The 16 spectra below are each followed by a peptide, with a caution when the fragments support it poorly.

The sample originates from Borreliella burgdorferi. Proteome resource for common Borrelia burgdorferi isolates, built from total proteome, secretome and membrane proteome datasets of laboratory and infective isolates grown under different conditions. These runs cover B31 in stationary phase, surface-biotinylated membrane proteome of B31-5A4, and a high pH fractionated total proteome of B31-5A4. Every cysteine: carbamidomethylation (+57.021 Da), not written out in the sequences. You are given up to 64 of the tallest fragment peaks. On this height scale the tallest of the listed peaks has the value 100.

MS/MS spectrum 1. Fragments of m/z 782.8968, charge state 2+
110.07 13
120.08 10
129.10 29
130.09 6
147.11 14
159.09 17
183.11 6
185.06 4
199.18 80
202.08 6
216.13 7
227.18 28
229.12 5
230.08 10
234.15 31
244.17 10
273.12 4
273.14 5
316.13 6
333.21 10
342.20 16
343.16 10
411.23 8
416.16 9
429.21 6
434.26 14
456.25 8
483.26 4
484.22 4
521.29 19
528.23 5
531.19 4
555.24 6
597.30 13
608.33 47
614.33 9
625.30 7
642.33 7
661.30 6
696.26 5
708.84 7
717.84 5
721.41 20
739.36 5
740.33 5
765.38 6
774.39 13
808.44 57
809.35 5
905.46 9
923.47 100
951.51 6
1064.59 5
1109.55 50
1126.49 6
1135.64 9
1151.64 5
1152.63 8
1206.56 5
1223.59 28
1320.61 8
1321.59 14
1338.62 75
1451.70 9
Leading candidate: no reliable match

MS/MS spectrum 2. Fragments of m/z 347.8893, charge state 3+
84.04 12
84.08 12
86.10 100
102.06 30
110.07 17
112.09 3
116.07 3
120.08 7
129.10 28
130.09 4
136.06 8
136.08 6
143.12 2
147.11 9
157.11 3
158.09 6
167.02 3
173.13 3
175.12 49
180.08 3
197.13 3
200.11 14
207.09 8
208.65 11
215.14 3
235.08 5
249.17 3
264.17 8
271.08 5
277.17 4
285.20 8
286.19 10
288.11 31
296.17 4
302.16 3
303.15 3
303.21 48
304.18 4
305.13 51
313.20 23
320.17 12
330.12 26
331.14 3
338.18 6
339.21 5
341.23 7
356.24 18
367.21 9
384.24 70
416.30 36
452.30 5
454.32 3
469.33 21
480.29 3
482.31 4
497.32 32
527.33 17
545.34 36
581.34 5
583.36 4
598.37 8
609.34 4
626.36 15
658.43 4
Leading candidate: [+42.0106]-RLALEIKR picked at isotope +1
Match probability: 90%
Mods: acetylation on the N-terminus
Bond coverage: 5 of 7
Residues whose order the peaks leave open: R1-A3
Identified fragments: {"y1": 175.12, "y2": 303.21, "y3": 416.30, "y3++": 208.65, "y4": 545.34, "y5": 658.43, "y1-H2O": 157.11, "y1-NH3": 158.09, "y2-H2O": 285.20, "y2-NH3": 286.19, "y4-H2O": 527.33, "y4-H2O++": 264.17, "immonium E-H2O": 84.04, "immonium K-NH3": 84.08, "immonium L/I": 86.10, "immonium E": 102.06, "immonium R-NH3": 112.09}

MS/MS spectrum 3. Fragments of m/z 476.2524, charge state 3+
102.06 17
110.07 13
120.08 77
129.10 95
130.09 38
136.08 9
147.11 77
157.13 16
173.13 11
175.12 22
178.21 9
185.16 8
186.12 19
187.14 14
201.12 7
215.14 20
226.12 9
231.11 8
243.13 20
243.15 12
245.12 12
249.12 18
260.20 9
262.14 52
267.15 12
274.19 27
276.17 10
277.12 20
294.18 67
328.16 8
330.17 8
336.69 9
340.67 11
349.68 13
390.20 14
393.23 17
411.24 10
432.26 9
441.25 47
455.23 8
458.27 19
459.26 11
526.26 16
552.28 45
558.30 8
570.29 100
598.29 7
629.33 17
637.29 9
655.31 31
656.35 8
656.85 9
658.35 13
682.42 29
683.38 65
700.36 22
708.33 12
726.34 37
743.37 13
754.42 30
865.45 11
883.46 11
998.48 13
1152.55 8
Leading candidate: [+42.0106]-AGKKDEAIEFFK picked at isotope +2
Match probability: 99%
Mods: acetylation on the N-terminus
Bond coverage: 9 of 11
Residues whose order the peaks leave open: G2-K4
Identified fragments: {"y1": 147.11, "y2": 294.18, "y3": 441.25, "y4": 570.29, "y5": 683.38, "y6": 754.42, "y7": 883.46, "y8": 998.48, "y11++": 656.35, "y1-H2O": 129.10, "y1-NH3": 130.09, "y2-H2O": 276.17, "y4-H2O": 552.28, "y7-H2O": 865.45, "int. GK": 186.12, "int. IE-CO": 215.14, "int. IE": 243.13, "int. EF-CO": 249.12, "int. EF": 277.12, "int. IEF": 390.20, "immonium E": 102.06, "immonium F": 120.08, "y11++ iso1": 656.85}

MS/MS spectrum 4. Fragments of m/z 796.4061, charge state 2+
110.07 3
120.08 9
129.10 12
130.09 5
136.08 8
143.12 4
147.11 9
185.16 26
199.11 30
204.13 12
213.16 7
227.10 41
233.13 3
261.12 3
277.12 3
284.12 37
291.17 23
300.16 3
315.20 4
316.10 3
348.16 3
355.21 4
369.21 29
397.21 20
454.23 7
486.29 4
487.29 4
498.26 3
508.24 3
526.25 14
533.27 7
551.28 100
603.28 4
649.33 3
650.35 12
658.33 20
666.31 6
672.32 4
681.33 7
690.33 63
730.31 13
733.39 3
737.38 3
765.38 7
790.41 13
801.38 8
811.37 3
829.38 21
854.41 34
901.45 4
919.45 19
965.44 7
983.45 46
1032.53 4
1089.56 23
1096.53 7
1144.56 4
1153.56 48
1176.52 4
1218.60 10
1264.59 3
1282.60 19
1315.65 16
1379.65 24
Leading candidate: LVPEGIEGM[+15.9949]VPYSGK
Match probability: 99%
Mods: oxidation on M9
Bond coverage: 12 of 14
Residues whose order the peaks leave open: L1-V2, G8-M9
Identified fragments: {"y1": 147.11, "y2": 204.13, "y3": 291.17, "y4": 454.23, "y5": 551.28, "y6": 650.35, "y8": 854.41, "y9": 983.45, "y10": 1096.53, "y11": 1153.56, "y12": 1282.60, "y13": 1379.65, "y13++": 690.33, "b2": 213.16, "y1-H2O": 129.10, "y1-NH3": 130.09, "y5-H2O": 533.27, "y7-CH4SO": 733.39, "y8-CH4SO": 790.41, "y9-CH4SO": 919.45, "y9-H2O": 965.44, "y10-CH4SO": 1032.53, "y11-CH4SO": 1089.56, "y12-CH4SO": 1218.60, "y12-H2O": 1264.59, "y13-CH4SO": 1315.65, "y13-CH4SO++": 658.33, "y13-H2O++": 681.33, "a2": 185.16, "int. PE-CO": 199.11, "int. PE": 227.10, "int. PY-CO": 233.13, "int. PY": 261.12, "int. PEG": 284.12, "int. EGI": 300.16, "int. PYS": 348.16, "int. PEGI": 397.21, "int. PEGIE": 526.25, "immonium Y": 136.08}

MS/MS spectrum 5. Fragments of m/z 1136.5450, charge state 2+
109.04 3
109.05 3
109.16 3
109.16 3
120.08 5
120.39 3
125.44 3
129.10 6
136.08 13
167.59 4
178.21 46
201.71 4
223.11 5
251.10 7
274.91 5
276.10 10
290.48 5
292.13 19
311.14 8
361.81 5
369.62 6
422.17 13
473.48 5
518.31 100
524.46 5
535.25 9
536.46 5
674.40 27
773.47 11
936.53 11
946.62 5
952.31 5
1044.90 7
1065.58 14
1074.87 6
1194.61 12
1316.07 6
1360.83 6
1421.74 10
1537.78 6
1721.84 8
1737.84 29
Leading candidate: unknown

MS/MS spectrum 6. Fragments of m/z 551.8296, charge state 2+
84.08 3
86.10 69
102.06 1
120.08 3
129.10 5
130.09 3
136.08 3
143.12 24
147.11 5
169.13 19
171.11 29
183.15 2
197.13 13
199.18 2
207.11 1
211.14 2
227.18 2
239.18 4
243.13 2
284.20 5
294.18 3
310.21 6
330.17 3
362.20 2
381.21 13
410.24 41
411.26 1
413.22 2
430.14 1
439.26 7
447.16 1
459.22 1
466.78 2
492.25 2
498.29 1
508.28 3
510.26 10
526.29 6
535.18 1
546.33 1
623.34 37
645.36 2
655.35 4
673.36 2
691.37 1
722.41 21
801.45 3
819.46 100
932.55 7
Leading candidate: [+42.0106]-KIPVFTDLK
Match probability: 98%
Mods: acetylation on the N-terminus
Bond coverage: 5 of 8
Residues whose order the peaks leave open: F5-L8
Identified fragments: {"y1": 147.11, "y5": 623.34, "y6": 722.41, "y7": 819.46, "y7++": 410.24, "y8": 932.55, "y8++": 466.78, "b1": 171.11, "b2": 284.20, "y1-H2O": 129.10, "y1-NH3": 130.09, "y7-H2O": 801.45, "a1": 143.12, "int. PV-CO": 169.13, "int. IP-CO": 183.15, "int. PV": 197.13, "int. IP": 211.14, "int. IPV": 310.21, "int. TDL": 330.17, "int. PVFTDL": 673.36, "immonium K-NH3": 84.08, "immonium L/I": 86.10, "immonium F": 120.08}

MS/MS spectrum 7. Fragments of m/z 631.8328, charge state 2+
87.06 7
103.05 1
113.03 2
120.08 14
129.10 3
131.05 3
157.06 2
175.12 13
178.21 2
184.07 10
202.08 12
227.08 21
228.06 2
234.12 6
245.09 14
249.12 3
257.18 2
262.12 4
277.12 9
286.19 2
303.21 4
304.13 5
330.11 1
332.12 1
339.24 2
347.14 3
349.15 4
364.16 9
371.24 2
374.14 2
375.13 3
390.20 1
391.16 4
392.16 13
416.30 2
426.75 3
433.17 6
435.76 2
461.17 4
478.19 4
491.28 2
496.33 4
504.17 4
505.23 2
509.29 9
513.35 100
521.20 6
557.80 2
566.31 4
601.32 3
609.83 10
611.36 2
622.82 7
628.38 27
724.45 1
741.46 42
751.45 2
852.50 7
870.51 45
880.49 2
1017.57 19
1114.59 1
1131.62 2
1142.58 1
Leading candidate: [+42.0106]-SNFELDPIKR picked at isotope +2
Match probability: 60%
Next best: [+42.0106]-SN[+0.9840]FELDPIKR picked at isotope +1 [25%]
Deamidation and a 13C precursor both add about 1 Da.
Identified fragments for the first candidate: {"y1": 175.12, "y2": 303.21, "y3": 416.30, "y4": 513.35, "y5": 628.38, "y6": 741.46, "y6++": 371.24, "y7": 870.51, "y7++": 435.76, "y8": 1017.57, "y8++": 509.29, "y9": 1131.62, "y9++": 566.31, "b3": 391.16, "y2-NH3": 286.19, "y4-NH3": 496.33, "y5-NH3": 611.36, "y7-H2O": 852.50, "y7-H2O++": 426.75, "y9-NH3": 1114.59, "y9-NH3++": 557.80, "b3-NH3": 374.14, "int. NF-CO": 234.12, "int. FE-CO": 249.12, "int. NF": 262.12, "int. FE": 277.12, "int. PIK": 339.24, "int. FEL": 390.20, "int. FELD": 505.23, "immonium N": 87.06, "immonium F": 120.08}

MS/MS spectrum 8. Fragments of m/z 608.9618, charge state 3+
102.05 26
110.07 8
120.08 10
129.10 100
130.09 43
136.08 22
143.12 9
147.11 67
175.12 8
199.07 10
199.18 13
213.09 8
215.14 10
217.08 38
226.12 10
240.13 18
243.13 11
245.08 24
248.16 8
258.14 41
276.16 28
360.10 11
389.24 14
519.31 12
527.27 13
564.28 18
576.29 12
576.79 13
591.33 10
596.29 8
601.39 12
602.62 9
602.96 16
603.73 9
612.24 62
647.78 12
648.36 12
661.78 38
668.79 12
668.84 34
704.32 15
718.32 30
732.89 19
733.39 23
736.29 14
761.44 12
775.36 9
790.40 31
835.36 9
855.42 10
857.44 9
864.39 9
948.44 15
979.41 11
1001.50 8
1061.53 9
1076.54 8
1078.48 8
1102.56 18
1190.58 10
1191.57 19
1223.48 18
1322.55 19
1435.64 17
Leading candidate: N[+0.9840]EDKGDRYEDVLLEK picked at isotope +1
Match probability: 99%
Mods: deamidation on N1
Bond coverage: 9 of 14
Residues whose order the peaks leave open: N1-E2, G5-Y8, E9-D10
Identified fragments: {"y1": 147.11, "y2": 276.16, "y3": 389.24, "y5": 601.39, "y11++": 668.84, "y12++": 732.89, "y13++": 790.40, "y13+++": 527.27, "b2": 245.08, "b3": 360.10, "b8": 979.41, "b10": 1223.48, "b10++": 612.24, "b11": 1322.55, "b11++": 661.78, "b12": 1435.64, "b12++": 718.32, "y1-H2O": 129.10, "y1-NH3": 130.09, "y2-H2O": 258.14, "b10-NH3++": 603.73, "a2": 217.08, "precursor-H2O+++": 602.62, "precursor-NH3+++": 602.96, "int. LE-CO": 215.14, "int. LE": 243.13, "immonium E": 102.05, "immonium Y": 136.08, "y12++ iso1": 733.39}

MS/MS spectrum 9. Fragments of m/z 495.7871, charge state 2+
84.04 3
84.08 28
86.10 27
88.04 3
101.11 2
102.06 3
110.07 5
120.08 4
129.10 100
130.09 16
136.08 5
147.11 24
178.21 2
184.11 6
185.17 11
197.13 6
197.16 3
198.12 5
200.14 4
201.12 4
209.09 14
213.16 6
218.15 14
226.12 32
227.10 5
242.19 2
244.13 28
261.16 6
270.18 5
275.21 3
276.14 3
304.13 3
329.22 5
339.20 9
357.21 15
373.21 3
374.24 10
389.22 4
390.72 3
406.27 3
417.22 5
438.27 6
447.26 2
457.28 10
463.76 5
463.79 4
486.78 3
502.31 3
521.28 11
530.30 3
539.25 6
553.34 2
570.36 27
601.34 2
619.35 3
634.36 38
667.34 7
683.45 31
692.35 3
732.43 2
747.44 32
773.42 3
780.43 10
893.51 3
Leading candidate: DKILM[+15.9949]GVAK
Match probability: 99%
Mods: oxidation on M5
Bond coverage: 7 of 8
Residues whose order the peaks leave open: G6-V7
Identified fragments: {"y1": 147.11, "y2": 218.15, "y4": 374.24, "y5": 521.28, "y6": 634.36, "y7": 747.44, "y8++": 438.27, "b2": 244.13, "b3": 357.21, "b7": 773.42, "y1-H2O": 129.10, "y1-NH3": 130.09, "y2-H2O": 200.14, "y2-NH3": 201.12, "y5-CH4SO": 457.28, "y6-CH4SO": 570.36, "y7-CH4SO": 683.45, "y8-CH4SO++": 406.27, "b2-H2O": 226.12, "b2-NH3": 227.10, "b3-H2O": 339.20, "b5-CH4SO": 553.34, "a1": 88.04, "a3": 329.22, "precursor-CH4SO++": 463.79, "precursor-H2O++": 486.78, "int. KI": 242.19, "int. M[+15.9949]GV": 304.13, "int. LM[+15.9949]GV": 417.22, "int. KILM[+15.9949]": 502.31, "immonium K-NH3": 84.08, "immonium L/I": 86.10, "immonium K": 101.11}

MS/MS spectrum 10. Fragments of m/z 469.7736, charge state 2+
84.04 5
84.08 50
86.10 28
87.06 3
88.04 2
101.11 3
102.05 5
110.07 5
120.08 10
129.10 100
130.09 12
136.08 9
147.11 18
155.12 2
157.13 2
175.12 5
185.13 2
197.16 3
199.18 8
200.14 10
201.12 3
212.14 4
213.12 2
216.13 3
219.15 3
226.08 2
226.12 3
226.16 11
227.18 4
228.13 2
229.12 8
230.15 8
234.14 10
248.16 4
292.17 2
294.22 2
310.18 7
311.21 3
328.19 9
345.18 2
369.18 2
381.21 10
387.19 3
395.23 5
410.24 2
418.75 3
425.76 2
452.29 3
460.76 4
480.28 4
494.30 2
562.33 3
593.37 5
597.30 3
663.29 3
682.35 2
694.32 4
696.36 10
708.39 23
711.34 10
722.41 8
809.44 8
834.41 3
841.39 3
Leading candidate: KLSN[+0.9840]LFSK picked at isotope +1
Match probability: 99%
Mods: deamidation on N4
Bond coverage: 6 of 7
Residues whose order the peaks leave open: S3-N4
Identified fragments: {"y1": 147.11, "y2": 234.14, "y3": 381.21, "y4": 494.30, "y6": 696.36, "y7": 809.44, "y1-H2O": 129.10, "y1-NH3": 130.09, "y2-H2O": 216.13, "b3-H2O": 311.21, "a1": 101.11, "precursor-NH3++": 460.76, "immonium K-NH3": 84.08, "immonium L/I": 86.10, "immonium F": 120.08}

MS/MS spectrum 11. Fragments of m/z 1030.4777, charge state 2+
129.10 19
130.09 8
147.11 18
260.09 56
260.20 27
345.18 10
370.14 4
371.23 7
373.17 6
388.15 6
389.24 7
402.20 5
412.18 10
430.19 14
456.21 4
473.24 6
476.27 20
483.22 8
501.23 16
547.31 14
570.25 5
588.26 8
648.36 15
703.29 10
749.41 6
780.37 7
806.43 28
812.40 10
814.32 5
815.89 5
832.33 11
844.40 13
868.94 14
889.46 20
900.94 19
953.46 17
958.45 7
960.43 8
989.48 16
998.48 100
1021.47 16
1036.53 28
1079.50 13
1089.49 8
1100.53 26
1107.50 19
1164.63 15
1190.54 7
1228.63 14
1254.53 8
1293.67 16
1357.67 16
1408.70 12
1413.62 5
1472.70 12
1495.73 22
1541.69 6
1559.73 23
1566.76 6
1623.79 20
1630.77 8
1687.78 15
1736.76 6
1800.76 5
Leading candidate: SGDLGASDEKFM[+15.9949]GTTASELK
Match probability: 99%
Mods: oxidation on M12
Bond coverage: 18 of 19
Residues whose order the peaks leave open: S1-G2
Identified fragments: {"y1": 147.11, "y2": 260.20, "y3": 389.24, "y4": 476.27, "y5": 547.31, "y6": 648.36, "y7": 749.41, "y8": 806.43, "y9": 953.46, "y10": 1100.53, "y11": 1228.63, "y12": 1357.67, "y13": 1472.70, "y14": 1559.73, "y14++": 780.37, "y15": 1630.77, "y15++": 815.89, "y16": 1687.78, "y16++": 844.40, "y17++": 900.94, "y18++": 958.45, "b3": 260.09, "b4": 373.17, "b5": 430.19, "b6": 501.23, "b7": 588.26, "b8": 703.29, "b9": 832.33, "b10": 960.43, "b11": 1107.50, "b12": 1254.53, "b18": 1800.76, "y1-H2O": 129.10, "y1-NH3": 130.09, "y3-H2O": 371.23, "y9-CH4SO": 889.46, "y10-CH4SO": 1036.53, "y11-CH4SO": 1164.63, "y12-CH4SO": 1293.67, "y13-CH4SO": 1408.70, "y14-CH4SO": 1495.73, "y15-CH4SO": 1566.76, "y16-CH4SO": 1623.79, "y16-CH4SO++": 812.40, "y17-CH4SO++": 868.94, "b5-H2O": 412.18, "b6-H2O": 483.22, "b7-H2O": 570.25, "b9-H2O": 814.32, "b11-H2O": 1089.49, "b12-CH4SO": 1190.54, "b18-CH4SO": 1736.76, "a4": 345.18, "a5": 402.20, "a6": 473.24, "a11": 1079.50, "precursor-CH4SO++": 998.48, "precursor-H2O++": 1021.47}

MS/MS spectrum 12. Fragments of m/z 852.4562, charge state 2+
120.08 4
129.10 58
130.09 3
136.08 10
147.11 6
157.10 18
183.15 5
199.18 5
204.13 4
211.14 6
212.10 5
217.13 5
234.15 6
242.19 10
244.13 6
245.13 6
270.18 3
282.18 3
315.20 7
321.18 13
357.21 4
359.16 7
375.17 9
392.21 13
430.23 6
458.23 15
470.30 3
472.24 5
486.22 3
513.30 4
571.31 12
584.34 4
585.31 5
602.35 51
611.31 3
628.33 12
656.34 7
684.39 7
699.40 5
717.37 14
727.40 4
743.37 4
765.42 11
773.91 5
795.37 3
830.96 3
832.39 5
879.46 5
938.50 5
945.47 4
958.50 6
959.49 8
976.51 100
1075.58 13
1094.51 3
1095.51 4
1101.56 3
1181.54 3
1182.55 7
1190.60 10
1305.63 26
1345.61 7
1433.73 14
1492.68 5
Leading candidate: [+42.0106]-IIKDDVPNYPLASSK picked at isotope +2
Match probability: 99%
Mods: acetylation on the N-terminus
Bond coverage: 13 of 14
Residues whose order the peaks leave open: P10-L11
Identified fragments: {"y1": 147.11, "y2": 234.15, "y3": 321.18, "y4": 392.21, "y6": 602.35, "y7": 765.42, "y8": 879.46, "y9": 976.51, "y10": 1075.58, "y11": 1190.60, "y12": 1305.63, "y13": 1433.73, "y13++": 717.37, "y14++": 773.91, "y1-H2O": 129.10, "y1-NH3": 130.09, "y6-H2O": 584.34, "y9-H2O": 958.50, "y9-NH3": 959.49, "int. PL-CO": 183.15, "int. PL": 211.14, "int. PN": 212.10, "int. IK": 242.19, "int. KD": 244.13, "int. PLA": 282.18, "int. IKD": 357.21, "int. KDD": 359.16, "int. PNY": 375.17, "int. KDDV": 458.23, "int. IKDD": 472.24, "int. PNYPL": 585.31, "int. PNYPLA": 656.34, "immonium Y": 136.08}

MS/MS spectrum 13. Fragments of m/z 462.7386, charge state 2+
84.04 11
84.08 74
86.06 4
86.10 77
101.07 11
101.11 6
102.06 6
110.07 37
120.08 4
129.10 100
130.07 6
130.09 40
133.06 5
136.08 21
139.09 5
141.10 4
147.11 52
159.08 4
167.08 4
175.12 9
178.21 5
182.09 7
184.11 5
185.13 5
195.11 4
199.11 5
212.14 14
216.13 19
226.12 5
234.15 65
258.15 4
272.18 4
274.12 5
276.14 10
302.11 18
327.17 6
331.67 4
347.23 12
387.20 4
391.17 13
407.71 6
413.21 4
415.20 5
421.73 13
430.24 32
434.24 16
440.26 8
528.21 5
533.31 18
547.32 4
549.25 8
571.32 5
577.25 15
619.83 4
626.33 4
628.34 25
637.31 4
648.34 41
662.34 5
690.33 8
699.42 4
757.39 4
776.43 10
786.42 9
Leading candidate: M[+15.9949]KDWISK picked at isotope +1
Match probability: 99%
Mods: oxidation on M1
Bond coverage: 6 of 6
Residues whose order the peaks leave open: none
Identified fragments: {"y1": 147.11, "y2": 234.15, "y3": 347.23, "y4": 533.31, "y5": 648.34, "y6": 776.43, "b2": 276.14, "b3": 391.17, "b4": 577.25, "b5": 690.33, "y1-H2O": 129.10, "y1-NH3": 130.09, "y2-H2O": 216.13, "b2-CH4SO": 212.14, "b3-CH4SO": 327.17, "b5-CH4SO": 626.33, "a4": 549.25, "a5": 662.34, "precursor-CH4SO++": 430.24, "int. DW-CO": 274.12, "int. DW": 302.11, "int. DWI": 415.20, "immonium K-NH3": 84.08, "immonium L/I": 86.10, "immonium K": 101.11}

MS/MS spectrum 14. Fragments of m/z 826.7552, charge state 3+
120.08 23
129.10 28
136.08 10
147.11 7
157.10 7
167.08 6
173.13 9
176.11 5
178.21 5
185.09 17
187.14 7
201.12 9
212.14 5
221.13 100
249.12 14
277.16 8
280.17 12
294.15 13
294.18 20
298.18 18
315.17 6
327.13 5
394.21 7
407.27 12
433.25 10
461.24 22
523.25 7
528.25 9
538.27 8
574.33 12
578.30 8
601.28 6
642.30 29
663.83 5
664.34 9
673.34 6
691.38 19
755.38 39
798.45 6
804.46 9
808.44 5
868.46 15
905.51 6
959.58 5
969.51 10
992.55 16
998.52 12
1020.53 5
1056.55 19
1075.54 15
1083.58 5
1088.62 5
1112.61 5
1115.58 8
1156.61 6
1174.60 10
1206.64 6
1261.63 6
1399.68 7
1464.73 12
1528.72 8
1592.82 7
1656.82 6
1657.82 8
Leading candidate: TFPSIYIKEEDVSTIINSFM[+15.9949]K
Match probability: 99%
Mods: oxidation on M20
Bond coverage: 12 of 20
Residues whose order the peaks leave open: T1-F2, P3-I7, E10-V12, S18-F19
Identified fragments: {"y1": 147.11, "y2": 294.15, "y4": 528.25, "y5": 642.30, "y6": 755.38, "y7": 868.46, "y8": 969.51, "y9": 1056.55, "y12": 1399.68, "y13": 1528.72, "y14": 1656.82, "y19++": 1115.58, "b2": 249.12, "y1-H2O": 129.10, "y5-CH4SO": 578.30, "y6-CH4SO": 691.38, "y7-CH4SO": 804.46, "y8-CH4SO": 905.51, "y9-CH4SO": 992.55, "y11-CH4SO": 1206.64, "y13-CH4SO": 1464.73, "y14-CH4SO": 1592.82, "y19-CH4SO++": 1083.58, "a2": 221.13, "int. PS-CO": 157.10, "int. PS-H2O": 167.08, "int. SI-CO": 173.13, "int. PS": 185.09, "int. SI": 201.12, "int. IY": 277.16, "int. PSI-H2O": 280.17, "int. PSI": 298.18, "int. INS": 315.17, "int. PSIY": 461.24, "int. PSIYI": 574.33, "immonium F": 120.08, "immonium Y": 136.08, "y14 iso1": 1657.82}

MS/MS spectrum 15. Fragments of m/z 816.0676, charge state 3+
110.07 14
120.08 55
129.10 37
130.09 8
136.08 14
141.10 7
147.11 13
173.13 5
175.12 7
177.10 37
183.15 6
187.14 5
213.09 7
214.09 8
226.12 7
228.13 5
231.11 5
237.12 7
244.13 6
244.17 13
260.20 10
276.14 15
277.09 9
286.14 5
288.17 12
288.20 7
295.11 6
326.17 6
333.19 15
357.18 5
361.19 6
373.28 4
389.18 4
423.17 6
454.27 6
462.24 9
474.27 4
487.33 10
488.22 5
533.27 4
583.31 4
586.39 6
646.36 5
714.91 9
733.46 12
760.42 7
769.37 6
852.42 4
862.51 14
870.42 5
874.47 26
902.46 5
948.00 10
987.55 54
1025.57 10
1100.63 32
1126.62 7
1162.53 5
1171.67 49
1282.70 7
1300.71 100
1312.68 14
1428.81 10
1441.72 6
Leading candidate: AGFM[+15.9949]EPLDKEGETYEFVNLIK
Match probability: 99%
Mods: oxidation on M4
Bond coverage: 14 of 20
Residues whose order the peaks leave open: A1-F3, P6-K9, G11-E12
Identified fragments: {"y1": 147.11, "y2": 260.20, "y3": 373.28, "y3++": 187.14, "y4": 487.33, "y4++": 244.17, "y5": 586.39, "y6": 733.46, "y7": 862.51, "y8": 1025.57, "y9": 1126.62, "y11": 1312.68, "y12": 1441.72, "y16++": 948.00, "b3": 276.14, "b4": 423.17, "y1-H2O": 129.10, "y1-NH3": 130.09, "b5-CH4SO": 488.22, "int. PLD": 326.17, "int. FVN": 361.19, "int. PLDK": 454.27, "int. FVNL": 474.27, "int. PLDKE": 583.31, "immonium F": 120.08, "immonium Y": 136.08}

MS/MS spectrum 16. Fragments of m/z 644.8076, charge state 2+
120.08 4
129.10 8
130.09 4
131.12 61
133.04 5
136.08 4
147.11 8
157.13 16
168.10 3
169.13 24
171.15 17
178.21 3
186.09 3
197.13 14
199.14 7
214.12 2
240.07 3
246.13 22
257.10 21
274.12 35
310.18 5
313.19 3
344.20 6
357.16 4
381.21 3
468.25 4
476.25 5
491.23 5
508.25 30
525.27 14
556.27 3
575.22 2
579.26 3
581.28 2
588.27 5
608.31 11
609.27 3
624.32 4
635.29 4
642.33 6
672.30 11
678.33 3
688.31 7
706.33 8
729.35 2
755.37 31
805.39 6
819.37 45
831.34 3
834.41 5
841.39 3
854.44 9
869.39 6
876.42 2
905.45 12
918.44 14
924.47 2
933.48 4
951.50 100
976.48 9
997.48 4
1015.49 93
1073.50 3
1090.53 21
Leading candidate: LCPVFM[+15.9949]GSAYK
Match probability: 99%
Mods: oxidation on M6
Bond coverage: 10 of 10
Residues whose order the peaks leave open: none
Identified fragments: {"y1": 147.11, "y2": 310.18, "y3": 381.21, "y4": 468.25, "y5": 525.27, "y6": 672.30, "y7": 819.37, "y8": 918.44, "y9": 1015.49, "y9++": 508.25, "y10++": 588.27, "b2": 274.12, "y1-H2O": 129.10, "y1-NH3": 130.09, "y6-CH4SO": 608.31, "y7-CH4SO": 755.37, "y8-CH4SO": 854.44, "y9-CH4SO": 951.50, "y9-H2O": 997.48, "y9-CH4SO++": 476.25, "y10-CH4SO++": 556.27, "y10-H2O++": 579.26, "a2": 246.13, "int. PVF": 344.20, "int. CPV": 357.16, "int. PVFM[+15.9949]": 491.23, "int. PVFM[+15.9949]GS": 635.29, "immonium F": 120.08, "immonium C(cam)": 133.04, "immonium Y": 136.08}